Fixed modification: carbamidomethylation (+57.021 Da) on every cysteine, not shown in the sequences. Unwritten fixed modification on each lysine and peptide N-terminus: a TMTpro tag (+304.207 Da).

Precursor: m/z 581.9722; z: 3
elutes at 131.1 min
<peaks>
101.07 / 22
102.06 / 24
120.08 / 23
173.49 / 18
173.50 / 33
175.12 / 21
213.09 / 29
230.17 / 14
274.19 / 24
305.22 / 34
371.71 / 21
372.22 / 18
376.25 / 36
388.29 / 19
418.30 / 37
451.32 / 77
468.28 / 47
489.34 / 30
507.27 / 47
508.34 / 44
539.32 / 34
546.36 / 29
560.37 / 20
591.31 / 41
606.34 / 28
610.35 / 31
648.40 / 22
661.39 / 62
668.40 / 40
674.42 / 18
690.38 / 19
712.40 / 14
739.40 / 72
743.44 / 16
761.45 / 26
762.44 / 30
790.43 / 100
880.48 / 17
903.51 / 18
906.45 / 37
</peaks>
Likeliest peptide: AYAEVDGQVFQGR, high
Molecular formula: C71[13C]7H119N19[15N]2O24; Share of listed intensity explained: 32%; Cleavages seen: 8 of 12; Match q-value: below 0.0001; Taxon: Mus musculus; Measured neutral mass: 1742.895 Da
Ions assigned:
175.12,y1
507.27,y4
606.34,y5
906.45,y8
376.25,b1
539.32,b2
610.35,b3
739.40,b4
101.07,Q immonium
102.06,E immonium
120.08,F immonium
305.22,cleaved tag

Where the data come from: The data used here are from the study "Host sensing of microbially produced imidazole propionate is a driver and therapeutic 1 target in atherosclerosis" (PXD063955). The sample was sourced from Mus musculus. Digest: trypsin. MS2 spectra: HCD, acquired on Orbitrap Fusion.